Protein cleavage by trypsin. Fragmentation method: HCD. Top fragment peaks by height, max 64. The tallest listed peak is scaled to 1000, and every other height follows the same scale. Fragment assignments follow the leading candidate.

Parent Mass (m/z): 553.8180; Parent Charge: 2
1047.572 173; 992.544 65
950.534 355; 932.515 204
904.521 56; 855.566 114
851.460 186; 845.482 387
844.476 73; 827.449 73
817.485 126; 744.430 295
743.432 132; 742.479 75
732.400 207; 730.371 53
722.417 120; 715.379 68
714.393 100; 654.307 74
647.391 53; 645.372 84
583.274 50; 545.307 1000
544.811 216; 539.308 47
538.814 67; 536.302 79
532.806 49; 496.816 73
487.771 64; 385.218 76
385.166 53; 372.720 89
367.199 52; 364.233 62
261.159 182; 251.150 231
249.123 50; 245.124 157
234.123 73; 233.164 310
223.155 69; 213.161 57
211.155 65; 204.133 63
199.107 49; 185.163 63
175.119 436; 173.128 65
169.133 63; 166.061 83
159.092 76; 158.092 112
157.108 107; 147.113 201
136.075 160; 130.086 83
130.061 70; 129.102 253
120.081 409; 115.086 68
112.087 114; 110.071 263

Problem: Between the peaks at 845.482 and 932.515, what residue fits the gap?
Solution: They sit 87.033 apart, and that matches serine (S) (residue mass 87.032).

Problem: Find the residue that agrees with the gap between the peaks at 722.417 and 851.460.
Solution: A residue mass of 129.043, that of glutamate (E), matches the observed gap of 129.043.

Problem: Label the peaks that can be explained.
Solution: 175.119: y1 +R; 722.417: y6; 851.460: y7 +E; 950.534: y8 +V; 385.218: b3 +RVE; 645.372: b5 +LF; 732.400: b6 +S; 845.482: b7 +L; 932.515: b8 +S; 157.108: y1-H2O; 158.092: y1-NH3; 245.124: y2-NH3; 714.393: b6-H2O; 715.379: b6-NH3; 904.521: a8; 544.811: precursor-H2O 2+; 545.307: precursor-NH3 2+; 233.164: internal LF-CO; 261.159: internal LF; 112.087: Imm-R-NH3; 120.081: Imm-F

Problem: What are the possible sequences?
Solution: RVELFSLSR 99%

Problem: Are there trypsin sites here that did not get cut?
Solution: Cleavage did not occur after R1; the total is 1.